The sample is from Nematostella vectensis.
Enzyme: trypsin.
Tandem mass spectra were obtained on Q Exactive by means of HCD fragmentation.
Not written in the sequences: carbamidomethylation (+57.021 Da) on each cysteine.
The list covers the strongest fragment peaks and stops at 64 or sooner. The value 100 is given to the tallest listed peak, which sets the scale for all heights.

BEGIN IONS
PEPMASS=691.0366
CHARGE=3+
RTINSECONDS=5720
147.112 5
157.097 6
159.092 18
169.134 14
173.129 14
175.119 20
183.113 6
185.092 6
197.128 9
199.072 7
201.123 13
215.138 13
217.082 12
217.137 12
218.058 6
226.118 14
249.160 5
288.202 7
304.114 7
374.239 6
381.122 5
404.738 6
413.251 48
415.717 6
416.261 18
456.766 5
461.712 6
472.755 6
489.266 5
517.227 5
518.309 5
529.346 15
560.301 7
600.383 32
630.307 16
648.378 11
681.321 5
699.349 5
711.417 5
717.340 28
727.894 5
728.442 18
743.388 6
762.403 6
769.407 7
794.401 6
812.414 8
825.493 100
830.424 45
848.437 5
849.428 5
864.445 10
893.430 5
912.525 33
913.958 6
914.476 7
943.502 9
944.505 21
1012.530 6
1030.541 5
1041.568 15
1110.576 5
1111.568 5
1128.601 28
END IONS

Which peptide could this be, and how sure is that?
SLKDASDILSESPQAIQLR [0.99]

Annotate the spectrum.
y7: 825.493
y7++: 413.251
b8: 830.424
y8: 912.525
y5: 600.383
y10: 1128.601
b7: 717.340
y1: 175.119
y3: 416.261
y6: 728.442
y4: 529.346
y9: 1041.568
a2: 173.129
internal-PQ: 226.118
b2: 201.123
internal-SE: 217.082
b9: 943.502
b8-H2O: 812.414
y2: 288.202
internal-SE-H2O: 199.072
internal-SES: 304.114
y7-NH3++: 404.738
internal-SP: 185.092
b10-H2O: 1012.530
b2-H2O: 183.113
internal-SP-CO: 157.097
b8++: 415.717
y10-NH3: 1111.568
y6-NH3: 711.417
b10: 1030.541
y8++: 456.766